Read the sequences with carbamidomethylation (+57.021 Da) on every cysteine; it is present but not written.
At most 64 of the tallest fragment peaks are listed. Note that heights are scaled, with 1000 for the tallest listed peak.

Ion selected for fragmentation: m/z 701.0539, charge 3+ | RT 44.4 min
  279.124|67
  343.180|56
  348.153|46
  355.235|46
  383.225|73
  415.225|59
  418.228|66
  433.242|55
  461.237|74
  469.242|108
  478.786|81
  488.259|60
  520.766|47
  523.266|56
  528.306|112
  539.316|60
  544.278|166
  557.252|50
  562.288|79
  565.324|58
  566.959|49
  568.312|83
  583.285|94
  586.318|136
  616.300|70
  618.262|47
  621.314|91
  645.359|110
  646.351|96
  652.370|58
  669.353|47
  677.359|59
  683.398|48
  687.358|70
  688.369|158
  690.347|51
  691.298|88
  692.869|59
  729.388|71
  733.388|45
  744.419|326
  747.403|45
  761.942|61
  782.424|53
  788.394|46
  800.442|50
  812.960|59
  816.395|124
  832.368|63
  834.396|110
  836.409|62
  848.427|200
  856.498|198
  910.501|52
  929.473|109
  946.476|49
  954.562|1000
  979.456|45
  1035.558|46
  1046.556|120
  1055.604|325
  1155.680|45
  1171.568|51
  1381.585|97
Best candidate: EAFITGAGSLVTPIVQVDGVK
How sure: 0.99
Mods: none | Chemical formula: C95H157N23O30 | Theoretical neutral mass: 2100.1467 Da | Bonds covered: 10 of 20 | From protein: Probable branched-chain-amino-acid aminotransferase (CCNA_01818, A0A0H3CAD9) | Location: 241-261 | Species: Caulobacter vibrioides | Observed mass: 2100.140 Da | Residues whose order the peaks leave open: E1-F3, G6-A7, G8-S9, L10-V11, P13-I14, Q16-V17, D18-K21
Peak labels: 348.153 [b3], 418.228 [y4], 433.242 [a4], 461.237 [b4], 528.306 [y10++], 544.278 [b5-H2O], 562.288 [b5], 645.359 [y6], 690.347 [b7], 744.419 [y7], 816.395 [b9-H2O], 834.396 [b9], 929.473 [b10-H2O], 954.562 [y9], 1046.556 [b11], 1055.604 [y10]

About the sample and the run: Derived from Caulobacter vibrioides NA1000. Sample details: strain: NA1000; material: whole cells. The protein sample was treated with trypsin for digestion. The data come from timsTOF Pro.